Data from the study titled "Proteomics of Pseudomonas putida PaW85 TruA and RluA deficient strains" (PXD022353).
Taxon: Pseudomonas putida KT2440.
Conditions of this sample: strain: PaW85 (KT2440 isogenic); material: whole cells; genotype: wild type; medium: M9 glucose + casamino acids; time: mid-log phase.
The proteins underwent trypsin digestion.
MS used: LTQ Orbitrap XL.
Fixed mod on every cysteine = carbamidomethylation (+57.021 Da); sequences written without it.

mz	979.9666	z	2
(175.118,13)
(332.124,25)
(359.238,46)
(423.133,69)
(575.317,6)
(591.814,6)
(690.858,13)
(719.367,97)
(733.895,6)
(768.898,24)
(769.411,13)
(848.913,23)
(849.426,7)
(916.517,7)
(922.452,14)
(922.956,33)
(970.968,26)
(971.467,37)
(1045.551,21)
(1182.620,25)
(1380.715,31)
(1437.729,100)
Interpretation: DFCVGPTHEEVITDLAR
Match probability: 0.99
Modifications: only the fixed ones | Theoretical neutral mass: 1957.9204 Da | Precursor mass error: -0.9 ppm | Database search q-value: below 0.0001 | Neutral mass: 1957.919 Da | Residues whose order the peaks leave open: P6-T7, E10-I12, T13-D14, L15-A16
Annotated peaks:
1437.729 y(13)
719.367 y(13)++
423.133 b(3)
359.238 y(3)
971.467 precursor-NH3++
1380.715 y(12)
970.968 precursor-H2O++
1182.620 y(10)
768.898 y(14)++
848.913 y(15)++
1045.551 y(9)
922.452 y(16)++
175.118 y(1)
690.858 y(12)++
916.517 y(8)
575.317 y(5)
591.814 y(10)++